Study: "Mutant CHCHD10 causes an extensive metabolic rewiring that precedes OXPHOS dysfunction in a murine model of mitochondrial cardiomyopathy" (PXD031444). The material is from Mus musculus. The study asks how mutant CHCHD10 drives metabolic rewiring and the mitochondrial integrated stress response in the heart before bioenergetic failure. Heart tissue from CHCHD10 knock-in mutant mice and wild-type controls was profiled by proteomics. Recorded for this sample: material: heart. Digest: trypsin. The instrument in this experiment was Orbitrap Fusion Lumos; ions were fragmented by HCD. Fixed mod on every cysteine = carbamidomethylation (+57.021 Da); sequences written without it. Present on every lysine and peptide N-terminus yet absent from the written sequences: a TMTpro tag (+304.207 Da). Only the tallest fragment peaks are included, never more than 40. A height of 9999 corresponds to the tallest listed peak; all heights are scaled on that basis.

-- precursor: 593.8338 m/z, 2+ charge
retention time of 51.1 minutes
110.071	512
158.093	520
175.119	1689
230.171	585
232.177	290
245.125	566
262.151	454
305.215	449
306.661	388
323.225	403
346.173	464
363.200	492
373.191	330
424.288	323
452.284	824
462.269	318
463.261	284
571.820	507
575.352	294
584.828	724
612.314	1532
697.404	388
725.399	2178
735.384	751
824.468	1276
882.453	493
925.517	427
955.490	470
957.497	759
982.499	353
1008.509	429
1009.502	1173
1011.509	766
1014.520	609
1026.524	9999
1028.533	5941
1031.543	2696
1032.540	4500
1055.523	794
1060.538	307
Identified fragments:
  175.119 y1 +R
  262.151 y2 +S
  363.200 y3 +T
  462.269 y4 +V
  575.352 y5 +L
  735.384 y6 +C
  452.284 b1 +F
  612.314 b2 +C
  725.399 b3 +L
  824.468 b4 +V
  925.517 b5 +T
  158.093 y1-17
  245.125 y2-17
  346.173 y3-17
  424.288 a1
  697.404 a3
  584.828 precursor-18^2+
  373.191 int(CLV)
  305.215 intact tag
Proposed peptide: FCLVTSR
Confidence in the match: 0.99
Could also be: none in contention
Molecular formula: C46[13C]7H88N12[15N]2O14S | Calculated mass: 1185.6501 Da | Error: +2.5 ppm | Protein match: Tripartite motif-containing protein 72 (Trim72, Q1XH17) | Organism: Mus musculus | Neutral mass: 1185.653 Da | Stretches of unproven order: none